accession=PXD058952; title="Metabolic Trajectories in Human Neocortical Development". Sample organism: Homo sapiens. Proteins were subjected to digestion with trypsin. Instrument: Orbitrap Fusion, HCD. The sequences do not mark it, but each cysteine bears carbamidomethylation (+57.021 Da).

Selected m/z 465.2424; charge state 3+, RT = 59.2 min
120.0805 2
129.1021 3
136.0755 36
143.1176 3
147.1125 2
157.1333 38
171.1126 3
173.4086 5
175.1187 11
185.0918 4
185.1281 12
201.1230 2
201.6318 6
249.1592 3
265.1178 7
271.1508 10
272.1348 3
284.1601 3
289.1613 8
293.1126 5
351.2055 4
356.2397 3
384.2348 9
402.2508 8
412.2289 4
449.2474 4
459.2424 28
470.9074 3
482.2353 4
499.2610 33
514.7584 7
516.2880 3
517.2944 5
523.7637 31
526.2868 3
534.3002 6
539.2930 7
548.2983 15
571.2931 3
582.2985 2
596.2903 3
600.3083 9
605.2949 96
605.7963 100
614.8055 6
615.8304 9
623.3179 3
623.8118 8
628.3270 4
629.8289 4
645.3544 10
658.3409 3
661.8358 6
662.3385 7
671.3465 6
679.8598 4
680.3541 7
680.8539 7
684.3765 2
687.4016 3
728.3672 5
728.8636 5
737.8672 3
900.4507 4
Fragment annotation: 175.1187 (y1 +R), 201.6318 (y3++ +AR), 351.2055 (y6++ +LAD), 459.2424 (y8++ +SE), 523.7637 (y9++ +E), 605.2949 (y10++ +Y), 661.8358 (y11++ +L), 185.1281 (b2 +AL), 571.2931 (y5-NH3), 684.3765 (y6-NH3), 900.4507 (y8-NH3), 514.7584 (y9-H2O++), 596.2903 (y10-H2O++), 157.1333 (a2), 265.1178 (int. YE-CO), 293.1126 (int. YE), 136.0755 (imm Y), 605.7963 (y10++ iso1), 662.3385 (y11++ iso1)
Proposed sequence: ALYESELADARR
Certainty: very high, 99%
Calculated monoisotopic mass: 1392.6997 Da | Share of listed intensity explained: 62% | Source protein: Lamin-B2 (LMNB2, Q03252) | Residues: 94-105 | Taxon: Homo sapiens | Neutral mass: 1392.705 Da